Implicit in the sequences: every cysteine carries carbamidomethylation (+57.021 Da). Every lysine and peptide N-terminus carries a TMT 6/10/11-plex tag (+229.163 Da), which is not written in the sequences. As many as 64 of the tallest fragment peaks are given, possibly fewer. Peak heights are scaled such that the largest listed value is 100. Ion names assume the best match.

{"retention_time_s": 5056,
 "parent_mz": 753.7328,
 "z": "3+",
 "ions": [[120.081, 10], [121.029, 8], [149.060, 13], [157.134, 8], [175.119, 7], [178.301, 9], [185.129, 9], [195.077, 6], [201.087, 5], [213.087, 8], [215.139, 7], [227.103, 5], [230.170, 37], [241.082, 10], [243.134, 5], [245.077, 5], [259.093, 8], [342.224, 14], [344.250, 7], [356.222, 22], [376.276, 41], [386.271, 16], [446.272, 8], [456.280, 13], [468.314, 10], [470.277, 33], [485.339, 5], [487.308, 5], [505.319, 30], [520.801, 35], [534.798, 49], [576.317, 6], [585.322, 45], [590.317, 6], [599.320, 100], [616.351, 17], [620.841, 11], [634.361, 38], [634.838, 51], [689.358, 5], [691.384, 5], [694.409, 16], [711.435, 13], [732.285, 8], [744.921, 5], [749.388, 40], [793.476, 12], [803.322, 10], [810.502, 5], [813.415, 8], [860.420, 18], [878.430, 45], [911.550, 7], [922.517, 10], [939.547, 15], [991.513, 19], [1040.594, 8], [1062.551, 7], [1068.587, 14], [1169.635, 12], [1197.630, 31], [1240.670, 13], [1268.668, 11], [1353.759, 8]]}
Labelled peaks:
157.134	AL-28 internal
185.129	AL internal
201.087	EA internal
215.139	LE-28 internal
227.103	PE internal
230.170	tag ion
241.082	EE-18 internal
243.134	LE internal
245.077	ED internal
259.093	EE internal
356.222	b4(2+)
376.276	y1
386.271	b1
468.314	b2-17
470.277	b6(2+)
485.339	b2
487.308	y2-18
505.319	y2
534.798	b7(2+)
590.317	b8-18(2+)
599.320	b8(2+)
616.351	y3-18
634.361	y3
634.838	b9(2+)
691.384	b10(2+)
694.409	b4-17
711.435	b4
749.388	y4
793.476	b5-17
810.502	b5
813.415	b12(2+)
860.420	y5-18
878.430	y5
911.550	a6
922.517	b6-17
939.547	b6
991.513	y6
1040.594	a7
1062.551	y7
1068.587	b7
1169.635	a8
1197.630	b8
1240.670	a9
1268.668	b9
Sequence: RVPEVEEEALEDEEK
Estimated probability: 99%
Not ruled out: none close
Modified residues: only the fixed ones; Precursor error: +3.6 ppm; Intensity explained: 78%; Bonds covered: 13 of 14; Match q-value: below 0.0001; Protein: U4/U6.U5 tri-snRNP-associated protein 1 (Sart1, Q9Z315); Position in protein: 446-460; Protein's organism: Mus musculus; Precursor neutral mass: 2258.177 Da

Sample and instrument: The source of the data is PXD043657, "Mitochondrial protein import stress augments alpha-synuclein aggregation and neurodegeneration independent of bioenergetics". The sample was obtained from Mus musculus. Recorded for this sample: material: spinal cord, Triton X-100 insoluble fraction; extract: 0.5% Triton X-100 insoluble fraction. The enzyme used for digestion was trypsin. MS instrument: Orbitrap Fusion Lumos.